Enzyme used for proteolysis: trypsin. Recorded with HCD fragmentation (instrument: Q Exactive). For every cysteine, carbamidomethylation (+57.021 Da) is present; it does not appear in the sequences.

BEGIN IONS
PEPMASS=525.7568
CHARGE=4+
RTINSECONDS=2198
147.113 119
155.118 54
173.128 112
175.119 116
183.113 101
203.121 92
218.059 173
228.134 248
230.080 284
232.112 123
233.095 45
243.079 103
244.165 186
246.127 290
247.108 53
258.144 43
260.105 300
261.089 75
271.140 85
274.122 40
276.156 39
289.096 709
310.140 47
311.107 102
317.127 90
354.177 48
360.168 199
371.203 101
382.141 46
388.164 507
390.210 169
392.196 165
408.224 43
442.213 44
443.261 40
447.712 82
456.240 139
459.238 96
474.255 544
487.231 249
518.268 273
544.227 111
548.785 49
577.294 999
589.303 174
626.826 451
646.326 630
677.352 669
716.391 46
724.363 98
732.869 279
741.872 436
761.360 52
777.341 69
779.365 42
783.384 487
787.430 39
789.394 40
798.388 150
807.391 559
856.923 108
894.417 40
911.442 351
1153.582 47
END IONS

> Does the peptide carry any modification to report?
Yes, record a diglycine remnant of ubiquitin on K10.

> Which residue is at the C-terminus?
The residue is arginine (R).

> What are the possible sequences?
VCGAVMETVK(gg)QHGAGAGGTR, probability 0.99

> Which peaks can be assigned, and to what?
y1+ 175.119 | int CG 218.059 | int GAV 228.134 | a2+ 232.112 | int ME-CO 233.095 | int ME-H2O 243.079 | b2+ 260.105 | int ME 261.089 | int CGA 289.096 | b3+ 317.127 | a4+ 360.168 | int K(gg)Q 371.203 | b4+ 388.164 | y4+ 390.210 | y9++ 392.196 | int TVK(gg) 443.261 | y10-NH3++ 447.712 | a5+ 459.238 | b5+ 487.231 | y6+ 518.268 | y11++ 577.294 | y7+ 589.303 | y12++ 626.826 | y8+ 646.326 | y13++ 677.352 | y14-H2O++ 732.869 | y14++ 741.872 | y9+ 783.384 | y15-H2O++ 798.388 | y15++ 807.391 | y16++ 856.923 | y10-NH3+ 894.417 | y10+ 911.442 | y11+ 1153.582

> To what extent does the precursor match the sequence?
Against the calculated m/z of 525.7573, the error is -0.9 ppm.

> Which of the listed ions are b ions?
b2, b3, b4 and b5.

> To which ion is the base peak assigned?
The peak at m/z 577.294 comes from y11++, that is, the last 11 residues (KQHGAGAGGTR), charge 2+.

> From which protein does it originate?
5-aminolevulinate synthase, non-specific, mitochondrial (Alas1, Q8VC19), residues 264 to 283.